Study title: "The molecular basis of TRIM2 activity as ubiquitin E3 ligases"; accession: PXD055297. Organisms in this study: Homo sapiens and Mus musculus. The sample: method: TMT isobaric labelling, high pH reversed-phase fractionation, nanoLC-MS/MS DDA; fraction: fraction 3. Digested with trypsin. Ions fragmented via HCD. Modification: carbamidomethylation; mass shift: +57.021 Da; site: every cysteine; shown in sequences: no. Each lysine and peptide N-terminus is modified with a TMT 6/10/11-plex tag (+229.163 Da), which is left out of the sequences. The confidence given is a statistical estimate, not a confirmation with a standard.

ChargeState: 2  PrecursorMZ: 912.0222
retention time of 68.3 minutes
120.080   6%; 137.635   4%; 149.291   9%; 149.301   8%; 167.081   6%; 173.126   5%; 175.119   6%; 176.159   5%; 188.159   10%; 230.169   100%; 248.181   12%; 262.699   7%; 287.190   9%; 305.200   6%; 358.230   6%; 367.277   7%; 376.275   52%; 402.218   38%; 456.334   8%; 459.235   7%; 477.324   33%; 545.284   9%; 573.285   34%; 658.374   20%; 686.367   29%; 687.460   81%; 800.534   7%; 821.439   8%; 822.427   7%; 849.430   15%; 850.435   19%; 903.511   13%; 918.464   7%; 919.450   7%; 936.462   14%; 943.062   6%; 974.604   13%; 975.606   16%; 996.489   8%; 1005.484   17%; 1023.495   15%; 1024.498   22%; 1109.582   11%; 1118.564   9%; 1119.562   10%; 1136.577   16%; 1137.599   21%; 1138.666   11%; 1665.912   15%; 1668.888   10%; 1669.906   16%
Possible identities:
1. GDGNLYSSLPLTK (prob. 99%)
Formula: C76[13C]8H137N17[15N]2O25
Monoisotopic mass: 1822.0242 Da
Precursor error: +3.1 ppm
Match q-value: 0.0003
Protein match: Tumor necrosis factor receptor superfamily member 16 (Ngfr, Q9Z0W1)
Location: 334-346
Organism: Mus musculus
Precursor neutral mass: 1822.030 Da
Residues the ladder does not order: P10-L11
Marked peaks: 230.17 [intact tag] | 287.19 [b1] | 376.28 [y1] | 402.22 [b2] | 459.24 [b3] | 477.32 [y2] | 545.28 [a4] | 573.29 [b4] | 658.37 [a5] | 686.37 [b5] | 687.46 [y4] | 821.44 [a6] | 849.43 [b6] | 903.51 [parent-NH3(2+)] | 936.46 [b7] | 974.60 [y7] | 1005.48 [b8-H2O] | 1023.50 [b8] | 1118.56 [b9-H2O] | 1119.56 [b9-NH3] | 1136.58 [b9]